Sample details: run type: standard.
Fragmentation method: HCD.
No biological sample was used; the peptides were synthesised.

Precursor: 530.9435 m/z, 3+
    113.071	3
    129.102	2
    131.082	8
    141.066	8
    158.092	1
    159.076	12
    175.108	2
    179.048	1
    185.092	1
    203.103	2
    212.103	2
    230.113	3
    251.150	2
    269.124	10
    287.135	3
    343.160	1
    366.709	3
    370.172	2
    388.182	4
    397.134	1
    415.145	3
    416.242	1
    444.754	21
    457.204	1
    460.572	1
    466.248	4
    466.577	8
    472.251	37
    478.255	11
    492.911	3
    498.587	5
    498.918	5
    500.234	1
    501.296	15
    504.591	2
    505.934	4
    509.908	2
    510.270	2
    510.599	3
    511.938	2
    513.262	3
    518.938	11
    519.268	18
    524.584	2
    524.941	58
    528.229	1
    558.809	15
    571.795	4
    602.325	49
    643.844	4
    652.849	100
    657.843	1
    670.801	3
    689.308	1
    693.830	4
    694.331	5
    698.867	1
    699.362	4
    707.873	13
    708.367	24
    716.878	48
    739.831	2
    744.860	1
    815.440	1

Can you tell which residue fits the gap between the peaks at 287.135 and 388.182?
The residue matching the gap of 101.047 is threonine (T), residue mass 101.048.

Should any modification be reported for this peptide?
Nope.

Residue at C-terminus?
R, that is, arginine.

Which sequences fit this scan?
GTQTSDIGVSSRQVR
Certainty: very strong, 99%
Other possibilities: none found

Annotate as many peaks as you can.
366.709 (y6++); 416.242 (y7++); 444.754 (y8++); 501.296 (y9++); 558.809 (y10++); 602.325 (y11++); 652.849 (y12++); 716.878 (y13++); 478.255 (y13+++); 511.938 (y14+++); 159.076 (b2); 287.135 (b3); 388.182 (b4); 158.092 (y1-NH3); 643.844 (y12-H2O++); 707.873 (y13-H2O++); 708.367 (y13-NH3++); 141.066 (b2-H2O); 269.124 (b3-H2O); 370.172 (b4-H2O); 457.204 (b5-H2O); 131.082 (a2); 524.941 (prec-H2O+++); 212.103 (internal TQ-H2O); 230.113 (internal TQ)